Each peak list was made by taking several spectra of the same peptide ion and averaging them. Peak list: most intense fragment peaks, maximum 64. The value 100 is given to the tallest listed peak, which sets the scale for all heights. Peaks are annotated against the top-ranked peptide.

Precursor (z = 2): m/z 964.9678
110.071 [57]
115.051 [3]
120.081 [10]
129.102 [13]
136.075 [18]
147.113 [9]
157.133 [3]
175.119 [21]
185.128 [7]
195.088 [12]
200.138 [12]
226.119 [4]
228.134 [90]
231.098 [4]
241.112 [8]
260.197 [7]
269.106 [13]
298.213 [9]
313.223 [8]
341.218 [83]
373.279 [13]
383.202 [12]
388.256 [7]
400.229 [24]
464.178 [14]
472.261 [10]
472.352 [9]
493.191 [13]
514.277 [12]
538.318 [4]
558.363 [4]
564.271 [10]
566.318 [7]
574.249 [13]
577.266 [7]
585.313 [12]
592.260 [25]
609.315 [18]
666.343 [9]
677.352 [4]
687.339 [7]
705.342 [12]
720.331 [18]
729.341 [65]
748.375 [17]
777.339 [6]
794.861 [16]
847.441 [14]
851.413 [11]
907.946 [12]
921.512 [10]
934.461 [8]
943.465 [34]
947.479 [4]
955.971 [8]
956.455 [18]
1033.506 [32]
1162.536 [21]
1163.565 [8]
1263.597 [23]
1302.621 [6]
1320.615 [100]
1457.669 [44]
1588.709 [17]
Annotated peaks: 175.119: y1 +R, 400.229: y3 +PQ, 514.277: y4 +N, 585.313: y5 +A, 748.375: y6 +Y, 847.441: y7 +V, 1033.506: y9 +GE, 1162.536: y10 +E, 1263.597: y11 +T, 1320.615: y12 +G, 1457.669: y13 +H, 729.341: y13²⁺, 1588.709: y14 +M, 794.861: y14²⁺, 851.413: y15²⁺ +L, 907.946: y16²⁺ +L, 115.051: b1 +(carb)-A, 228.134: b2 +L, 341.218: b3 +L, 472.261: b4 +M, 609.315: b5 +H, 666.343: b6 +G, 383.202: y3-NH3, 1302.621: y12-H2O, 720.331: y13-H2O²⁺, 1163.565: b11-H2O, 200.138: a2, 313.223: a3, 955.971: precursor-H2O²⁺, 956.455: precursor-NH3²⁺, 195.088: int. HG, 226.119: int. PQ, 231.098: int. TE, 241.112: int. MH-CO, 269.106: int. MH, 110.071: imm H, 136.075: imm Y
Leading candidate: (carb)-ALLMHGTEGEVYANPQR (confident, 99%)
Calculated mass: 1927.9210 Da
Matched intensity: 76%
Backbone bonds with an ion: 14 of 16
Order not fixed by the main ion series: G9-E10, P15-Q16

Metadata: Origin (species): Escherichia coli. Fragmentation by HCD.